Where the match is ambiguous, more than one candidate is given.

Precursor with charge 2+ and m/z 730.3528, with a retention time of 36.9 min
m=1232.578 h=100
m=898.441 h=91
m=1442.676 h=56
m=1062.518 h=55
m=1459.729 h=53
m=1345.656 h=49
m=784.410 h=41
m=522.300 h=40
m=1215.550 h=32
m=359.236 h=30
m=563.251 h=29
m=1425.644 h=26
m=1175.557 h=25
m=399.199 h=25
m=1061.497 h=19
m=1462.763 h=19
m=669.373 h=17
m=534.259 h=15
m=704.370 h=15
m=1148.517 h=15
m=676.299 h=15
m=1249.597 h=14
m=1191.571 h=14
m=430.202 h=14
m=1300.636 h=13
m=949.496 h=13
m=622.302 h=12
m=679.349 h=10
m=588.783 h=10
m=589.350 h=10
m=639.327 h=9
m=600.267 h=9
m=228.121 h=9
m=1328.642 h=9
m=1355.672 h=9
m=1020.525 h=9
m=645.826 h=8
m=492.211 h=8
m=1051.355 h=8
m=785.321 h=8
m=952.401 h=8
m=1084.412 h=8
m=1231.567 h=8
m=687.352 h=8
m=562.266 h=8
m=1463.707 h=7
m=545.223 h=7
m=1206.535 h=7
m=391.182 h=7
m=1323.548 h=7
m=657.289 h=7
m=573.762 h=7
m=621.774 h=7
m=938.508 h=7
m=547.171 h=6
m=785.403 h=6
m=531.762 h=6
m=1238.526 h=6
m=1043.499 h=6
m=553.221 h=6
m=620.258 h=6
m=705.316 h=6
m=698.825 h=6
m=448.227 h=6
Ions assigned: 359.24 -> y3+ | 522.30 -> y4+ | 669.37 -> y5+ | 784.41 -> y6+ | 898.44 -> y7+ | 1061.50 -> y8+ | 1175.56 -> y9+ | 1232.58 -> y10+ | 1345.66 -> y11+ | 399.20 -> b4+ | 562.27 -> b5+ | 676.30 -> b6+ | 1043.50 -> y8-H2O+ | 1215.55 -> y10-NH3+ | 1328.64 -> y11-NH3+
Match: NLGNYNDFYIAR
Est. probability: 99%
Modified residues: none | Chemical formula: C66H94N18O20 | Calculated mass: 1458.6892 Da | Mass error: +1.3 ppm | Explained intensity: 45% | Taxon: Flavobacterium johnsoniae | Observed mass: 1458.691 Da

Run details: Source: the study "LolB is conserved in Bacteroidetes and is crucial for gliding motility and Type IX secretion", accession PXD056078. The sample is from Flavobacterium johnsoniae. Digestion: trypsin. Spectrometer: timsTOF Pro.